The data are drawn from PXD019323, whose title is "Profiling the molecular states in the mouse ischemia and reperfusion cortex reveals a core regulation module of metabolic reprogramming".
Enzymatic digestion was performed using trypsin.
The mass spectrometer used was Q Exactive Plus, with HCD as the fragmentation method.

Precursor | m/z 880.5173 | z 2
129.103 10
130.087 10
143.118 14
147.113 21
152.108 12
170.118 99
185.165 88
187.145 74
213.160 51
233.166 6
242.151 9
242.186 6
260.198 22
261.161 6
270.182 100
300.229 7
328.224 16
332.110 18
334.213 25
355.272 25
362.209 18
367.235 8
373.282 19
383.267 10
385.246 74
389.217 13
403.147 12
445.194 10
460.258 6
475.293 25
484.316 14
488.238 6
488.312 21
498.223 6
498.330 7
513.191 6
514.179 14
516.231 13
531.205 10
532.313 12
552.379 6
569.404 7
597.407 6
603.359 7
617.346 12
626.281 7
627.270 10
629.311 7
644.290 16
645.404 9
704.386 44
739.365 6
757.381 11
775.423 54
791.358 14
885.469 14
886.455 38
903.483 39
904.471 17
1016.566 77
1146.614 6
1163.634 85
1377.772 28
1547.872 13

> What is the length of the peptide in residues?
15 amino acid residues.

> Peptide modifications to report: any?
Yes, it carries hydroxyisobutyrylation on K5.

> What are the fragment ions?
147.113	y(1)
260.198	y(2)
373.282	y(3)
488.312	y(4)
704.386	y(6)
775.423	y(7)
903.483	y(8)
1016.566	y(9)
1163.634	y(10)
1377.772	y(11)
1547.872	y(13)
213.160	b(2)
270.182	b(3)
383.267	b(4)
129.103	y(1)-H2O
130.087	y(1)-NH3
355.272	y(3)-H2O
885.469	y(8)-H2O
886.455	y(8)-NH3
1146.614	y(10)-NH3
185.165	a(2)
242.186	a(3)
233.166	internal FL-CO
242.151	internal LQ
261.161	internal FL
300.229	internal LK[+86.0368]-CO
328.224	internal LK[+86.0368]
332.110	internal SED
334.213	internal K[+86.0368]F-CO
362.209	internal K[+86.0368]F
385.246	internal GLK[+86.0368]
389.217	internal FLQ
403.147	internal ASED
445.194	internal SEDL
460.258	internal FLQA
475.293	internal LK[+86.0368]F
484.316	internal VGLK[+86.0368]
532.313	internal GLK[+86.0368]F

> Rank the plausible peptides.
{"LVGLK[+86.0368]FLQASEDLLK": "very likely"}

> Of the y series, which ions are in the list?
y1, y2, y3, y4, y6, y7, y8, y9, y10, y11 and y13.